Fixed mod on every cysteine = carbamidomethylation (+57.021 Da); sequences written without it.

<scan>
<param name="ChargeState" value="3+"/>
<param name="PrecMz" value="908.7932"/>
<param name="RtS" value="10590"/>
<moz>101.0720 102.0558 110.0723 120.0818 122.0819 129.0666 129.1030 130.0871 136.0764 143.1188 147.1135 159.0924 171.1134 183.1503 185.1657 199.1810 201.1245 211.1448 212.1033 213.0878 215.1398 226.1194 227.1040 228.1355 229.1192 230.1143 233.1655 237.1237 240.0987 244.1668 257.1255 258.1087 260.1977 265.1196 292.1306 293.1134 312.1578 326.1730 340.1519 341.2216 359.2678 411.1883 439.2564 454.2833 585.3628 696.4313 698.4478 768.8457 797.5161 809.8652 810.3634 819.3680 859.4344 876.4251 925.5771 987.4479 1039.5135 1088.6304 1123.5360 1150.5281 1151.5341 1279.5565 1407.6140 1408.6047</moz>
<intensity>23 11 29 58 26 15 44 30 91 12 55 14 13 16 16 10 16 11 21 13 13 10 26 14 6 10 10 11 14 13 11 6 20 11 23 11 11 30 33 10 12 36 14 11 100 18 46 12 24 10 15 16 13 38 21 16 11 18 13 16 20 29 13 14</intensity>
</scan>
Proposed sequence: [Gln->pyro-Glu]-QDLAYERQYEQQTYQVIPEVIK
Chance of being right: 0.99
Chemical formula: C123H186N30O40; Calculated monoisotopic mass: 2723.3443 Da; Bonds covered: 14 of 21; Organism: Homo sapiens; Observed mass: 2723.358 Da; Order not shown by the fragments: Q1-L3, Y5-Q8, Q12-T13, P18-E19
Matched peaks: y1 = 147.1135 | y2 = 260.1977 | y3 = 359.2678 | y5 = 585.3628 | y6 = 698.4478 | y7 = 797.5161 | y8 = 925.5771 | y9 = 1088.6304 | b3 = 340.1519 | b4 = 411.1883 | b8 = 987.4479 | b9 = 1150.5281 | b10 = 1279.5565 | b11 = 1407.6140 | y1-H2O = 129.1030 | y1-NH3 = 130.0871 | y8-H2O(2+) = 454.2833 | b13-H2O(2+) = 809.8652 | b13-NH3(2+) = 810.3634 | a3 = 312.1578 | int. IP-CO = 183.1503 | int. DL-CO = 201.1245 | int. IP = 211.1448 | int. QT-H2O = 212.1033 | int. PE = 227.1040 | int. QV = 228.1355 | int. DL = 229.1192 | int. QT = 230.1143 | int. TY-CO = 237.1237 | int. EQ-H2O = 240.0987 | int. QQ = 257.1255 | int. EQ = 258.1087 | int. TY = 265.1196 | int. QY = 292.1306 | int. YE = 293.1134 | int. PEV = 326.1730 | int. QVI = 341.2216 | int. VIPE = 439.2564 | Q immonium = 101.0720 | E immonium = 102.0558 | Y immonium = 136.0764 | b9+i = 1151.5341

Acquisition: The origin of the sample is Homo sapiens. Sample conditions: method: Q Exactive, LC-MS/MS. The protein sample was treated with trypsin for digestion. Fragmentation used: HCD.